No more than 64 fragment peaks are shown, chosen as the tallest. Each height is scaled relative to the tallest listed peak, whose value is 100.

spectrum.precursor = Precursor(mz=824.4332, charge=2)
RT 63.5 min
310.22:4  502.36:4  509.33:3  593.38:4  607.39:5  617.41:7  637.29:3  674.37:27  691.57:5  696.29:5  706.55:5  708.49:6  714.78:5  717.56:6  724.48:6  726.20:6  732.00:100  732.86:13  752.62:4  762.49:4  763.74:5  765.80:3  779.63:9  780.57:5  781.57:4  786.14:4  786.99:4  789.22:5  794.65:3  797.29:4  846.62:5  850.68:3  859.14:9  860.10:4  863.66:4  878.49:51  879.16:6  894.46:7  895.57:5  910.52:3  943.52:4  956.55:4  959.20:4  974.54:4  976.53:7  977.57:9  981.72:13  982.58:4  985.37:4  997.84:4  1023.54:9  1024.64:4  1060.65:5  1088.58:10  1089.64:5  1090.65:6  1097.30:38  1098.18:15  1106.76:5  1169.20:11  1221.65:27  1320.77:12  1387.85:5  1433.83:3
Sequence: LTIVDT(fo)VGFGDQINK
P(correct): 0.90
Modifications: formylation on T6; Theoretical neutral mass: 1646.8516 Da; Mass error: +0.2 ppm; Intensity explained: 31%; Cleavages seen: 9 of 14; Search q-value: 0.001; Protein match: Septin-11 (Septin11, B3GNI6); Position in protein: 96-110; Taxon: Rattus norvegicus; Neutral mass: 1646.852 Da; Residues the ladder does not order: L1-T2, D5-T6, G8-F9, Q12-I13, N14-K15
Explained peaks: y8 878.49, y11 1221.65, y6 674.37, y12 1320.77, y10-H2O 1088.58, y9 977.57, y5 617.41, y13++ 717.56, b13 1387.85, b9 974.54, y4 502.36, b7-H2O 752.62, b9-H2O 956.55, b3-H2O 310.22, y13 1433.83

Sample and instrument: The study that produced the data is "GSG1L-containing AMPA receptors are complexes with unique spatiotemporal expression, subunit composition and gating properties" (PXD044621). The sample comes from Rattus norvegicus. Recorded for this sample: material: brain membranes; extract: affinity purified protein complexes, in-gel tryptic digest. Digestion protease: trypsin. Analysis was carried out on LTQ Orbitrap Elite. Fragment m/z values are accurate only to about 0.5.